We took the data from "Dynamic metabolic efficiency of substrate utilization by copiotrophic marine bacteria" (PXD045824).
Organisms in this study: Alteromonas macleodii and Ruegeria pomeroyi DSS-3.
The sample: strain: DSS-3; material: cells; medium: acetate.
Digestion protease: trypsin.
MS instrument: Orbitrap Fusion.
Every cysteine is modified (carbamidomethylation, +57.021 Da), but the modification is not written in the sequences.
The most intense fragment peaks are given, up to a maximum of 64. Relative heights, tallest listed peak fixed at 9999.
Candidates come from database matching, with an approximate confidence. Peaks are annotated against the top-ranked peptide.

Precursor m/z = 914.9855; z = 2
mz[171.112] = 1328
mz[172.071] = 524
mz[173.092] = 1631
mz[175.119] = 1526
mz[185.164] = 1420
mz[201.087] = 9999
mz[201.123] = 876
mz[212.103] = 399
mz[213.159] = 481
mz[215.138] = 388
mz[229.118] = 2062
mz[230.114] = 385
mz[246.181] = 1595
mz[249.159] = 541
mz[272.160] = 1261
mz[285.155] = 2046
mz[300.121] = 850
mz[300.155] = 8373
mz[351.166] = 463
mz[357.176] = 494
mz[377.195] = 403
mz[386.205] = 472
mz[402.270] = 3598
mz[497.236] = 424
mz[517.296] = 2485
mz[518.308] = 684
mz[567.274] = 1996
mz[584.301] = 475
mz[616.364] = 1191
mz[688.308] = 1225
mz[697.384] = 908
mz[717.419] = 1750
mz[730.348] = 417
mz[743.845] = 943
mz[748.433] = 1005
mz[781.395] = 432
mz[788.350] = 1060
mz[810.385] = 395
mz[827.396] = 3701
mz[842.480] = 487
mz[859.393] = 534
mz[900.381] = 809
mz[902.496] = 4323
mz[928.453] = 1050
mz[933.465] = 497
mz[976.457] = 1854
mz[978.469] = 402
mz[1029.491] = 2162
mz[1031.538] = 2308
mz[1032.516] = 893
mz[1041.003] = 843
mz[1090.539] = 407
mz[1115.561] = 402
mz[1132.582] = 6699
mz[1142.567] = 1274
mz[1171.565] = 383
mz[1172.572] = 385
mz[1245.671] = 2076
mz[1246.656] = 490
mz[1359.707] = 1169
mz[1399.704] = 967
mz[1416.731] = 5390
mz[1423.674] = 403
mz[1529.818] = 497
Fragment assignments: b(2) 201.09; b(3) 300.16; y(11) 1132.58; y(14) 1416.73; y(9) 902.50; y(4) 402.27; y(5) 517.30; y(10) 1031.54; y(12) 1245.67; internal-EV 229.12; internal-IGN 285.16; b(6)-NH3 567.27; y(7) 717.42; a(2) 173.09; y(2) 246.18; internal-VI-CO 185.16; internal-IG 171.11; a(3) 272.16; y(6) 616.36; y(13) 1359.71; y(14)-NH3 1399.70; b(7) 697.38; internal-TV 201.12; internal-GN 172.07; y(15) 1529.82; internal-VI 213.16; b(6) 584.30; internal-GNLT 386.21; y(11)-NH3 1115.56; internal-QT-H2O 212.10; internal-LT 215.14; internal-QT 230.11
Top hit: AEVIGNLTEGQTVDGVVK
Confidence in the match: 99%
Modified residues: none
Molecular formula: C78H133N21O29
Calculated monoisotopic mass: 1827.9578 Da
Mass error: -0.7 ppm
Bond coverage: 13 of 17
Protein: 30S ribosomal protein S1 (rpsA, Q5LVA0)
Location: 187-204
Measured neutral mass: 1827.956 Da